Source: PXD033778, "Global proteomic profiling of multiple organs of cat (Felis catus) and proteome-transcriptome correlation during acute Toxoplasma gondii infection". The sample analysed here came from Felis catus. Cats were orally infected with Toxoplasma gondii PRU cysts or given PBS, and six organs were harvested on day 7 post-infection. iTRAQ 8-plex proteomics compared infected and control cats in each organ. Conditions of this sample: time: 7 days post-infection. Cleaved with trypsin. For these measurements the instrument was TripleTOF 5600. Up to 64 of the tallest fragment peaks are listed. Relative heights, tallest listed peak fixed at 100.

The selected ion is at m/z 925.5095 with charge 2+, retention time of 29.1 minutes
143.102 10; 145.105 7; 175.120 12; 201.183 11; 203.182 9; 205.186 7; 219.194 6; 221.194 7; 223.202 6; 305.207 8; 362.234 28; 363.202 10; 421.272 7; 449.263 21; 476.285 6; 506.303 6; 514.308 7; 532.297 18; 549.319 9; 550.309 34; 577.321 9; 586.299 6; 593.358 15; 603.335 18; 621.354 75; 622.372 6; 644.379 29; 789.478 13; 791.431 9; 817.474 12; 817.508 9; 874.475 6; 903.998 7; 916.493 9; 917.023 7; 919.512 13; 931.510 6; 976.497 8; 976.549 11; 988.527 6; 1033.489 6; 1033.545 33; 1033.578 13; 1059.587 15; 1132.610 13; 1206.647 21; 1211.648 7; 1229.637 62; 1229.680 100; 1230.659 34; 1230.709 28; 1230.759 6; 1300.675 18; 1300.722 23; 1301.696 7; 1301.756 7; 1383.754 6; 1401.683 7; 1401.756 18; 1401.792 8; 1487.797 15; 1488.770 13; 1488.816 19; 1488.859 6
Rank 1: (+304.21)-GSTAPVGGGAFPAISTR (near certain)
Modified residues: an iTRAQ 8-plex tag on the N-terminus | Chemical formula: C74[13C]7H132N23[15N]O25 | Calculated monoisotopic mass: 1849.0001 Da | Error: +2.4 ppm | Intensity explained: 61% | Cleavages seen: 13 of 16 | Protein: Protein disulfide-isomerase A6 (PDIA6, A0ABI7X3W3) | Protein positions: 393-409 | Protein's organism: Felis catus | Order taken from the database: P12-A13, S15-T16
Identified fragments:
143.102 10 ?; 145.105 7 ?; 175.120 12 y1; 201.183 11 ?; 203.182 9 ?; 205.186 7 ?; 219.194 6 ?; 221.194 7 ?; 223.202 6 ?; 305.207 8 ?; 362.234 28 b1; 363.202 10 y3; 421.272 7 a2; 449.263 21 b2; 476.285 6 y4; 506.303 6 ?; 514.308 7 ?; 532.297 18 b3-18; 549.319 9 ?; 550.309 34 b3; 577.321 9 ?; 586.299 6 ?; 593.358 15 a4; 603.335 18 b4-18; 621.354 75 b4; 622.372 6 ?; 644.379 29 y6; 789.478 13 a6; 791.431 9 y7; 817.474 12 b6; 817.508 9 ?; 874.475 6 ?; 903.998 7 ?; 916.493 9 parent-18(2+); 917.023 7 ?; 919.512 13 y9; 931.510 6 b8; 976.497 8 ?; 976.549 11 ?; 988.527 6 b9; 1033.489 6 ?; 1033.545 33 y11; 1033.578 13 ?; 1059.587 15 b10; 1132.610 13 y12; 1206.647 21 b11; 1211.648 7 y13-18; 1229.637 62 ?; 1229.680 100 y13; 1230.659 34 ?; 1230.709 28 ?; 1230.759 6 ?; 1300.675 18 ?; 1300.722 23 y14; 1301.696 7 ?; 1301.756 7 ?; 1383.754 6 y15-18; 1401.683 7 ?; 1401.756 18 y15; 1401.792 8 ?; 1487.797 15 b14; 1488.770 13 y16; 1488.816 19 ?; 1488.859 6 ?